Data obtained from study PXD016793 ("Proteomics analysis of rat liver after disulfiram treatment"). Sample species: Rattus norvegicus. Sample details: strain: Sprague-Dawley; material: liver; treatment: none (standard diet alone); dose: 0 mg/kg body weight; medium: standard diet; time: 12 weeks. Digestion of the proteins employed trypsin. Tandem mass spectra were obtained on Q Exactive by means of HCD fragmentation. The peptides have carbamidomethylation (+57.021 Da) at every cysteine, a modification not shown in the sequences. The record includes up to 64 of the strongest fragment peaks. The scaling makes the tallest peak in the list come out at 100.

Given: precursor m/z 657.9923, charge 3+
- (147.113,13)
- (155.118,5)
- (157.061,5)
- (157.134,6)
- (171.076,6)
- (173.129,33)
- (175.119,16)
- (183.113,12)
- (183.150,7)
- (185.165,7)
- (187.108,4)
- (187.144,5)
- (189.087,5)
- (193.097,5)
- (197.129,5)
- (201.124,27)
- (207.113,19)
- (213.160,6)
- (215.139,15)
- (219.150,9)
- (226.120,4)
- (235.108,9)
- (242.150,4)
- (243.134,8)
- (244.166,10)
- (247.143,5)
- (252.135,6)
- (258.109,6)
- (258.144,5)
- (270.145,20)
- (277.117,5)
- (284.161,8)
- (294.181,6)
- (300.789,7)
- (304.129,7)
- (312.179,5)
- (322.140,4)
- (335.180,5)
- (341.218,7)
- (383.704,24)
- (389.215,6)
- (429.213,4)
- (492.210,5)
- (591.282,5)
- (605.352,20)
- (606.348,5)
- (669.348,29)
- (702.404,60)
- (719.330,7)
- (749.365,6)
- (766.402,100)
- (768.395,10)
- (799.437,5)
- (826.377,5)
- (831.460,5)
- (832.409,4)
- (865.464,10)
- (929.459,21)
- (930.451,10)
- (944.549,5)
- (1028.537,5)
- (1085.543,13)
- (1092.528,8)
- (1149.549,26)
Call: LSSFSTSLGYYPPIM(ox)HR
Posterior probability: 99%
PTMs: oxidation on M15
Formula: C90H134N22O26S
Share of listed intensity explained: 66%
Bond coverage: 8 of 16
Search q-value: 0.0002
Observed mass: 1970.955 Da
Labelled peaks: 175.119 (y1) | 312.179 (y2) | 669.348 (y5) | 335.180 (y5 2+) | 766.402 (y6) | 383.704 (y6 2+) | 929.459 (y7) | 1092.528 (y8) | 1149.549 (y9) | 591.282 (y15 3+) | 201.124 (b2) | 605.352 (y5-CH4SO) | 702.404 (y6-CH4SO) | 749.365 (y6-NH3) | 865.464 (y7-CH4SO) | 1028.537 (y8-CH4SO) | 183.113 (b2-H2O) | 270.145 (b3-H2O) | 173.129 (a2) | 171.076 (int. ST-H2O) | 189.087 (int. ST) | 207.113 (int. SF-CO) | 235.108 (int. SF) | 258.144 (int. SLG) | 304.129 (int. SSF-H2O) | 322.140 (int. SSF)